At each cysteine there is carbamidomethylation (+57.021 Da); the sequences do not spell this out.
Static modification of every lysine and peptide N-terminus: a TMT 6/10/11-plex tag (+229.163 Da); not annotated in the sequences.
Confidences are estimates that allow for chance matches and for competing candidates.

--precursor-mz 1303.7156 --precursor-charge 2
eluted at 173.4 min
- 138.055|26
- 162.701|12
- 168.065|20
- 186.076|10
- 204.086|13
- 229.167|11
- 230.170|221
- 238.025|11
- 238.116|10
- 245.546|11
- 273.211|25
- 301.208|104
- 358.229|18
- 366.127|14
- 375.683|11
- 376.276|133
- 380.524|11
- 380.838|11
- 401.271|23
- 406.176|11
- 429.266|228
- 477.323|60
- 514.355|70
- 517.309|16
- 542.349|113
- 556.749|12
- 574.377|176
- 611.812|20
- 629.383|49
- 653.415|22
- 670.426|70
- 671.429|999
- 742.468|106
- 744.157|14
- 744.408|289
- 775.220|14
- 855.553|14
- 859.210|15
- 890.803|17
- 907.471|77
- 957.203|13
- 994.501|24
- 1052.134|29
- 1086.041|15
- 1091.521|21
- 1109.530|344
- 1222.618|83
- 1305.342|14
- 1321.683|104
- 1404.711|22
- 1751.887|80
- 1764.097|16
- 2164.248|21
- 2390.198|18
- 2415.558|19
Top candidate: AQLSDYSDIVTTLDLAPPTK [very high, 99%]
Modifications: only the fixed ones | Elemental formula: C111[13C]8H194N24[15N]2O38 | Calculated mass: 2605.4256 Da | Precursor error: -3.5 ppm | Bonds covered: 16 of 19 | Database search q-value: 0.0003 | Precursor neutral mass: 2605.417 Da | Stretches of unproven order: T11-D14
Marked peaks:
- 138.055|26 ?
- 162.701|12 ?
- 168.065|20 ?
- 186.076|10 ?
- 204.086|13 ?
- 229.167|11 ?
- 230.170|221 intact tag
- 238.025|11 ?
- 238.116|10 ?
- 245.546|11 ?
- 273.211|25 a1+
- 301.208|104 b1+
- 358.229|18 ?
- 366.127|14 internal SDY
- 375.683|11 ?
- 376.276|133 y1+
- 380.524|11 ?
- 380.838|11 ?
- 401.271|23 a2+
- 406.176|11 ?
- 429.266|228 b2+
- 477.323|60 y2+
- 514.355|70 a3+
- 517.309|16 ?
- 542.349|113 b3+
- 556.749|12 ?
- 574.377|176 y3+
- 611.812|20 ?
- 629.383|49 b4+
- 653.415|22 y4-H2O+
- 670.426|70 ?
- 671.429|999 y4+
- 742.468|106 y5+
- 744.157|14 ?
- 744.408|289 b5+
- 775.220|14 ?
- 855.553|14 y6+
- 859.210|15 ?
- 890.803|17 ?
- 907.471|77 b6+
- 957.203|13 ?
- 994.501|24 b7+
- 1052.134|29 ?
- 1086.041|15 ?
- 1091.521|21 b8-H2O+
- 1109.530|344 b8+
- 1222.618|83 b9+
- 1305.342|14 ?
- 1321.683|104 b10+
- 1404.711|22 b11-H2O+
- 1751.887|80 b14+
- 1764.097|16 ?
- 2164.248|21 ?
- 2390.198|18 ?
- 2415.558|19 ?

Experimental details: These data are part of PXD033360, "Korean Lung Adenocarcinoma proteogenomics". Biological source: Homo sapiens. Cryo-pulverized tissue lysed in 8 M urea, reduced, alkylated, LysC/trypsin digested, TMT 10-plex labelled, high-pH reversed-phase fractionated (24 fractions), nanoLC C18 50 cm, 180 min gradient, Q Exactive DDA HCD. Sample conditions: material: lung tissue; clinical group: never-smoker lung adenocarcinoma without EGFR or ALK alteration; extract: tryptic peptides, high-pH reversed-phase fraction, global proteome; fraction: 21. The proteins had been digested by trypsin. Spectra were acquired by HCD fragmentation; the instrument was Q Exactive.